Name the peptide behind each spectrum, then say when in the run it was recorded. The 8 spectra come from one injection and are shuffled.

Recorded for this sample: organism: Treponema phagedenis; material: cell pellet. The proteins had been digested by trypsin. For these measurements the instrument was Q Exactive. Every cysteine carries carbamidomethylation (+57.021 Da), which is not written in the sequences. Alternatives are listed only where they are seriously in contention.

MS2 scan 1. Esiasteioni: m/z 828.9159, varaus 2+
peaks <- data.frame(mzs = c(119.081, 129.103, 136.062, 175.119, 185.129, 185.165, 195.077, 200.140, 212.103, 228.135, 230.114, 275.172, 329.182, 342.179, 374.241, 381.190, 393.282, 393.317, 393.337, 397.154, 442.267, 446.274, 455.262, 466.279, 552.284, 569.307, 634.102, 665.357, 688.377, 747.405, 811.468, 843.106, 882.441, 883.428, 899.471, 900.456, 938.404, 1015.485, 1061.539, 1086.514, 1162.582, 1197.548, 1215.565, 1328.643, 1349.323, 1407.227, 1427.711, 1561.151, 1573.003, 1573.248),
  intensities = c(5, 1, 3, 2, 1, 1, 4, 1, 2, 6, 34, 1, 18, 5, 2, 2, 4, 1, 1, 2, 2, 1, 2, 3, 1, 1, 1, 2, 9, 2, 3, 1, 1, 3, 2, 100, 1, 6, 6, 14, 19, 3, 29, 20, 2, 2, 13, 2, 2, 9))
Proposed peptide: TQVIEADPN(+0.98)NQTGLR - fairly high
Peak identities: 175.119 -> y1 | 446.274 -> y4 | 688.377 -> y6 | 900.456 -> y8 | 1015.485 -> y9 | 1086.514 -> y10 | 1215.565 -> y11 | 1328.643 -> y12 | 1427.711 -> y13 | 230.114 -> b2 | 329.182 -> b3 | 442.267 -> b4 | 882.441 -> y8-H2O | 883.428 -> y8-NH3 | 1197.548 -> y11-H2O | 212.103 -> b2-H2O | 200.140 -> QV-CO internal | 228.135 -> QV internal
tR = 38.2 min

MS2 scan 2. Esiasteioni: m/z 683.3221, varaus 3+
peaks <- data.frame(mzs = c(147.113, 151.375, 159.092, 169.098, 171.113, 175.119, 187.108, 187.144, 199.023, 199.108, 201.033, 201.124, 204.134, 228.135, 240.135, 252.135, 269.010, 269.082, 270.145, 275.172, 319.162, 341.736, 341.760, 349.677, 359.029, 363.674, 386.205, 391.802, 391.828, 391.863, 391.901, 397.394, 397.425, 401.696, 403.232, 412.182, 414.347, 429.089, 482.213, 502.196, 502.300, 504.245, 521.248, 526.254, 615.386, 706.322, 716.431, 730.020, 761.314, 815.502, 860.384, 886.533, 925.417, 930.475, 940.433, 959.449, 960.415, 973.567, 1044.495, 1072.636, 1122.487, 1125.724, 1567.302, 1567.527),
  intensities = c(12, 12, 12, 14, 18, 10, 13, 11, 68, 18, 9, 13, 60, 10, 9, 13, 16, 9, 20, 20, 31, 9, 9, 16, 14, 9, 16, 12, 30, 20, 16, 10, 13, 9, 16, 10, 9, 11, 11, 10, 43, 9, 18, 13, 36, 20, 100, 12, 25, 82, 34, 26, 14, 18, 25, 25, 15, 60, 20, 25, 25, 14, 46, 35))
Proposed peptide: TPAICFHVDMGIAMNAN(+0.98)GK - high
Peak identities: 147.113 -> y1 | 204.134 -> y2 | 319.162 -> y3 | 504.245 -> y5 | 706.322 -> y7 | 1122.487 -> y11 | 925.417 -> y17^2+ | 199.108 -> b2 | 270.145 -> b3 | 521.248 -> b9^2+ | 187.108 -> y2-NH3 | 401.696 -> y8-NH3^2+ | 252.135 -> b3-H2O | 171.113 -> a2
tR = 80.6 min

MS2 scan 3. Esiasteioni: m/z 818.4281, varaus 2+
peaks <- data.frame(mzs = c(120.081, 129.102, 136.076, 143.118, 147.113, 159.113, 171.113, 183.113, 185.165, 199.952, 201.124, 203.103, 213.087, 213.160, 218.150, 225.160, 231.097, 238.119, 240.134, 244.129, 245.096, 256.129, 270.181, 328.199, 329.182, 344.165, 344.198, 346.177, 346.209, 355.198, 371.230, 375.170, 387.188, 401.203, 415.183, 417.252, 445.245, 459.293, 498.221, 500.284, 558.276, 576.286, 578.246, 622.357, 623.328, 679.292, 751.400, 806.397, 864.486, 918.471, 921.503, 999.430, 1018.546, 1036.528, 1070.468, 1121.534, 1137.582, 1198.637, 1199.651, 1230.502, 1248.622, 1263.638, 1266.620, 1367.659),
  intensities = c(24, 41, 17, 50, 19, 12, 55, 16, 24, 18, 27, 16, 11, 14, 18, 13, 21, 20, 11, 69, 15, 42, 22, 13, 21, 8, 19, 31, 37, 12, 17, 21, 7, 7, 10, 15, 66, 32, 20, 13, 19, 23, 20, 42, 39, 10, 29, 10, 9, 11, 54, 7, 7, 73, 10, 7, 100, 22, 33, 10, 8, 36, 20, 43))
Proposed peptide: GIVTETNGLEYIQAK - fairly high
Peak identities: 147.113 -> y1 | 218.150 -> y2 | 346.209 -> y3 | 459.293 -> y4 | 622.357 -> y5 | 751.400 -> y6 | 864.486 -> y7 | 921.503 -> y8 | 171.113 -> b2 | 270.181 -> b3 | 371.230 -> b4 | 129.102 -> y1-H2O | 201.124 -> y2-NH3 | 328.199 -> y3-H2O | 329.182 -> y3-NH3 | 1248.622 -> y11-NH3 | 143.118 -> a2 | 136.076 -> imm. Y
tR = 53.5 min

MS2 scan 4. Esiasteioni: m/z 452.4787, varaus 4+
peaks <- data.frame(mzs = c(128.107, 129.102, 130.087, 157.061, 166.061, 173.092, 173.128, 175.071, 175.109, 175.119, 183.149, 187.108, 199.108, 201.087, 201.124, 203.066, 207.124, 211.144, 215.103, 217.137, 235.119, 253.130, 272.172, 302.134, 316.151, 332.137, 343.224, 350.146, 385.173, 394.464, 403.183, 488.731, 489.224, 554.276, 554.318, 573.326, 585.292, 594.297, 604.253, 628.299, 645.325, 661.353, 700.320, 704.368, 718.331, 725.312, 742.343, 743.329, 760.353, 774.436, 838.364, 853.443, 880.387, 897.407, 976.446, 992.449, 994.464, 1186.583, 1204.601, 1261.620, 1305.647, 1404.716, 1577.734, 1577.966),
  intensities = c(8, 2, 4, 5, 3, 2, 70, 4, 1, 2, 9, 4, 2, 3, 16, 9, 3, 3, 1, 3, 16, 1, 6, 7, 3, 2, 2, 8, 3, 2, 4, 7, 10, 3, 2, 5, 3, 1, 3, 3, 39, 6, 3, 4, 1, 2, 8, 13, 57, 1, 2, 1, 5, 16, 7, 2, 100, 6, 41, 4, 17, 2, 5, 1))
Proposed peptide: SISDVTPIPHN(+0.98)GCRPR - high
Peak identities: 175.119 -> y1 | 272.172 -> y2 | 645.325 -> y5 | 760.353 -> y6 | 897.407 -> y7 | 994.464 -> y8 | 554.276 -> y9^2+ | 1204.601 -> y10 | 1305.647 -> y11 | 1404.716 -> y12 | 201.124 -> b2 | 403.183 -> b4 | 628.299 -> y5-NH3 | 743.329 -> y6-NH3 | 880.387 -> y7-NH3 | 489.224 -> y8-NH3^2+ | 594.297 -> y10-NH3^2+ | 385.173 -> b4-H2O | 585.292 -> b6-H2O | 173.128 -> a2 | 175.071 -> SD-CO internal | 183.149 -> PI-CO internal | 187.108 -> DV-CO internal | 199.108 -> TP internal | 203.066 -> SD internal | 207.124 -> PH-CO internal | 211.144 -> PI internal | 215.103 -> DV internal | 235.119 -> PH internal | 302.134 -> SDV internal | 316.151 -> ISD internal | 350.146 -> PHN(+0.98) internal
tR = 33.0 min

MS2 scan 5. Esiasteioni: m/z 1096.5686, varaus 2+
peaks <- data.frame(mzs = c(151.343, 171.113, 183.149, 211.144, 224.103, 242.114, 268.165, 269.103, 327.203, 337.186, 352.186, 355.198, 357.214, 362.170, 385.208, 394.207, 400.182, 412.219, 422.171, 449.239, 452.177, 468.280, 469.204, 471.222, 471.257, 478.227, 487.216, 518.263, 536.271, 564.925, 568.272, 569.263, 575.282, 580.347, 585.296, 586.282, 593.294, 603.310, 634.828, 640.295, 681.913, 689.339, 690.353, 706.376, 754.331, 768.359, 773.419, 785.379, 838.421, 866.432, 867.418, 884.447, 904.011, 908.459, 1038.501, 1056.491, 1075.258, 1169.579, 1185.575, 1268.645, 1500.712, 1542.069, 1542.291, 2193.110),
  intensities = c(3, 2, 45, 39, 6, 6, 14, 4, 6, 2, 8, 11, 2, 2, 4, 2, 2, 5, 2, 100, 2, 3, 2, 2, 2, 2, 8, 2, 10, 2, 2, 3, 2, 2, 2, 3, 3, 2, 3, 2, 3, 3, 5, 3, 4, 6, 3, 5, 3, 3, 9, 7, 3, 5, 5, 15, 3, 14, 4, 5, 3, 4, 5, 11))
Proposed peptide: LGNSDVAQVGDIVFAIGSPLGY - high
Peak identities: 352.186 -> y3 | 449.239 -> y4 | 536.271 -> y5 | 593.294 -> y6 | 706.376 -> y7 | 171.113 -> b2 | 487.216 -> b5 | 586.282 -> b6 | 785.379 -> b8 | 884.447 -> b9 | 1056.491 -> b11 | 1169.579 -> b12 | 1268.645 -> b13 | 518.263 -> y5-H2O | 575.282 -> y6-H2O | 469.204 -> b5-H2O | 568.272 -> b6-H2O | 640.295 -> b7-NH3 | 768.359 -> b8-NH3 | 866.432 -> b9-H2O | 867.418 -> b9-NH3 | 183.149 -> PL-CO internal | 211.144 -> PL internal | 224.103 -> GSP-H2O internal | 242.114 -> GSP internal | 268.165 -> PLG internal | 355.198 -> IGSP internal | 385.208 -> VGDI internal | 400.182 -> QVGD internal
tR = 94.6 min

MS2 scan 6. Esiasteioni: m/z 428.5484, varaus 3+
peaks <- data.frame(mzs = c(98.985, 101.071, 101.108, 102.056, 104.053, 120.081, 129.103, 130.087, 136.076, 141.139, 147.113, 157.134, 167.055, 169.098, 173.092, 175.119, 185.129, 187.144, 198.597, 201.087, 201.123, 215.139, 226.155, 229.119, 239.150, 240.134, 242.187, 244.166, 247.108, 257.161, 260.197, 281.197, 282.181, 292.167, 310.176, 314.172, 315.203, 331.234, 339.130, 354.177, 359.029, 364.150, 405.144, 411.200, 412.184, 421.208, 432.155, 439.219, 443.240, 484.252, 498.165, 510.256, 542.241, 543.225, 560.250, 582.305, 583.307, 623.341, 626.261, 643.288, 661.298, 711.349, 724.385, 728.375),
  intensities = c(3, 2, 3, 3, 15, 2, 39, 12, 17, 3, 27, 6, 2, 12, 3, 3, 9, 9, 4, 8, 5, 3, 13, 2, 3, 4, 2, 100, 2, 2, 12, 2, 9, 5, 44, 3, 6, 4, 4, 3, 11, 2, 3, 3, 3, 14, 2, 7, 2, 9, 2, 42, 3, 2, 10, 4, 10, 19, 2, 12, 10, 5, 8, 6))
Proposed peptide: KQN(+0.98)GMTLAEYK - fairly high
Peak identities: 147.113 -> y1 | 310.176 -> y2 | 439.219 -> y3 | 510.256 -> y4 | 623.341 -> y5 | 724.385 -> y6 | 257.161 -> b2 | 560.250 -> b5 | 661.298 -> b6 | 129.103 -> y1-H2O | 130.087 -> y1-NH3 | 292.167 -> y2-H2O | 421.208 -> y3-H2O | 239.150 -> b2-H2O | 240.134 -> b2-NH3 | 120.081 -> b2-H2O^2+ | 354.177 -> b3-H2O | 411.200 -> b4-H2O | 412.184 -> b4-NH3 | 542.241 -> b5-H2O | 543.225 -> b5-NH3 | 643.288 -> b6-H2O | 101.108 -> a1 | 157.134 -> LA-CO internal | 173.092 -> AE-CO internal | 185.129 -> LA internal | 187.144 -> TL-CO internal | 201.087 -> AE internal | 215.139 -> TL internal | 314.172 -> LAE internal | 364.150 -> AEY internal | 405.144 -> N(+0.98)GMT internal | 432.155 -> QN(+0.98)GM internal | 101.071 -> imm. Q | 102.056 -> imm. E | 104.053 -> imm. M | 136.076 -> imm. Y
tR = 31.6 min

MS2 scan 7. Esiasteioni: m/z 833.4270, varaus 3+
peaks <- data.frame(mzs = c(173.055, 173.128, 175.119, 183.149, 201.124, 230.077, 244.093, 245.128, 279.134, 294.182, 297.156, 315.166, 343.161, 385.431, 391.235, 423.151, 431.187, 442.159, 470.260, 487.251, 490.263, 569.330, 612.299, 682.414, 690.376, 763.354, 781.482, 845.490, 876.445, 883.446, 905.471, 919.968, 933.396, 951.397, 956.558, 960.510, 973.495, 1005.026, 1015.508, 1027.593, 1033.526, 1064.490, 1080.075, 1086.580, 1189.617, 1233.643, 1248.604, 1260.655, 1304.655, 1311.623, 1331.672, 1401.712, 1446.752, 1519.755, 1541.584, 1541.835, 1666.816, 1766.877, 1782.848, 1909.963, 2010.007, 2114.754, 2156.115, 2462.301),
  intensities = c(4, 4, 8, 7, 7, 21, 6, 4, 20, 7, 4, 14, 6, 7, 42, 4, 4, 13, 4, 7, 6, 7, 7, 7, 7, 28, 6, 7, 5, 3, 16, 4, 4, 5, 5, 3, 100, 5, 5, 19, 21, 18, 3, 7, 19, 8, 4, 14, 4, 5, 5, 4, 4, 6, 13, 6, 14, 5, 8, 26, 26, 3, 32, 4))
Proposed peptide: N(+0.98)GGIFVDIIRDEAHDAGLNVPFK - fairly high
Peak identities: 294.182 -> y2 | 391.235 -> y3 | 845.490 -> y8 | 960.510 -> y9 | 1909.963 -> y17 | 1005.026 -> y18^2+ | 2156.115 -> y19 | 173.055 -> b2 | 230.077 -> b3 | 343.161 -> b4 | 1086.580 -> b10 | 1401.712 -> b13 | 315.166 -> a4 | 244.093 -> DAG internal
tR = 82.6 min

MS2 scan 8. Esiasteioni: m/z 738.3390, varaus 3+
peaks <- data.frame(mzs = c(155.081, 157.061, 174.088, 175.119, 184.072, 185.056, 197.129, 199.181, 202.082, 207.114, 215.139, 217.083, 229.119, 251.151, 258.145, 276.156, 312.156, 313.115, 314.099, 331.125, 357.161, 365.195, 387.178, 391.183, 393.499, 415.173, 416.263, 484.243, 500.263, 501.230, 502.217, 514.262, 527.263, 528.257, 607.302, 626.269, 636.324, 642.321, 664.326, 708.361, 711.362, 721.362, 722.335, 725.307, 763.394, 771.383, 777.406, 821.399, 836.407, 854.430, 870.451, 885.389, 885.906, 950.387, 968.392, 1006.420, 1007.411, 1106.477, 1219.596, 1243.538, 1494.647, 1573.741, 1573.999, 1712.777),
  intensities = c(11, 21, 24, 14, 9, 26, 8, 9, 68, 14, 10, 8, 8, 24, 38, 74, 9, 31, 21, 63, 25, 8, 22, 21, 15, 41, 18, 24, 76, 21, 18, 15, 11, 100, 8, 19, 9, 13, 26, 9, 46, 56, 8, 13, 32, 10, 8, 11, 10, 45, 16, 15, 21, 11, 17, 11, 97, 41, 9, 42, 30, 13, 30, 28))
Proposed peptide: NSELGPMQLHVGANMDQN(+0.98)EK - high
Peak identities: 276.156 -> y2 | 391.183 -> y3 | 950.387 -> y8 | 1007.411 -> y9 | 1106.477 -> y10 | 1243.538 -> y11 | 1712.777 -> y15 | 202.082 -> b2 | 331.125 -> b3 | 501.230 -> b5 | 258.145 -> y2-H2O | 502.217 -> y4-NH3 | 184.072 -> b2-H2O | 185.056 -> b2-NH3 | 313.115 -> b3-H2O | 314.099 -> b3-NH3 | 174.088 -> a2 | 155.081 -> GP internal | 217.083 -> SE internal | 251.151 -> LH internal | 357.161 -> PMQ internal | 365.195 -> HVGA internal | 607.302 -> PMQLH internal
tR = 47.7 min